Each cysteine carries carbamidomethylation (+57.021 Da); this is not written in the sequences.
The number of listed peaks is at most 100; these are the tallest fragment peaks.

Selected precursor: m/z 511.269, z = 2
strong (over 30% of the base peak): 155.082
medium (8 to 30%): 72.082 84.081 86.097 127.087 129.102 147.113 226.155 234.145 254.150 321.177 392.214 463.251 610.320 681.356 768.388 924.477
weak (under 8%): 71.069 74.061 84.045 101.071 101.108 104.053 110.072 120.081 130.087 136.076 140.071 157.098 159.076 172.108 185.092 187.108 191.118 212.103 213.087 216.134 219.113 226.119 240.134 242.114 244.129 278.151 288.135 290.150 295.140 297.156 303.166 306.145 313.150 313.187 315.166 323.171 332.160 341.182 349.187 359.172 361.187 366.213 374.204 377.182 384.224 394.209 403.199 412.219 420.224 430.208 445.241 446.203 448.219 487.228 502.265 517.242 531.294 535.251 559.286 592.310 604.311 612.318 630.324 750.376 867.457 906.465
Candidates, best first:
#1 PGVSAFAASSK | high
Mods: none; Chemical formula: C45H72N12O15; Theoretical neutral mass: 1020.5240 Da; Bonds covered: 10 of 10; Order not fixed by the main ion series: none
Assigned peaks:
mz,ion
147.113,y(1)
234.145,y(2)
321.177,y(3)
392.214,y(4)
463.251,y(5)
610.320,y(6)
681.356,y(7)
768.388,y(8)
867.457,y(9)
924.477,y(10)
155.082,b(2)
254.150,b(3)
341.182,b(4)
412.219,b(5)
559.286,b(6)
630.324,b(7)
129.102,y(1)-H2O
130.087,y(1)-NH3
216.134,y(2)-H2O
303.166,y(3)-H2O
374.204,y(4)-H2O
445.241,y(5)-H2O
592.310,y(6)-H2O
750.376,y(8)-H2O
906.465,y(10)-H2O
323.171,b(4)-H2O
394.209,b(5)-H2O
612.318,b(7)-H2O
127.087,a(2)
226.155,a(3)
313.187,a(4)
384.224,a(5)
531.294,a(6)
502.265,parent-H2O++
157.098,int(GV)
159.076,int(SA)
187.108,int(VS)
191.118,int(AF-CO)
219.113,int(AF)
226.119,int(GVS-H2O)
244.129,int(GVS)
288.135,int(SAF-H2O)
290.150,int(AFA)
306.145,int(SAF)
315.166,int(GVSA)
361.187,int(AFAA)
377.182,int(SAFA)
72.082,imm. V
84.081,imm. K-NH3
101.108,imm. K
120.081,imm. F

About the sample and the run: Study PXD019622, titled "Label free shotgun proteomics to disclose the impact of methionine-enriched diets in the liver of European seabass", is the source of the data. The sample was taken from Dicentrarchus labrax. Sample details: material: liver; time: 85 days of feeding. The proteins were cleaved with trypsin. Data were collected on Q Exactive.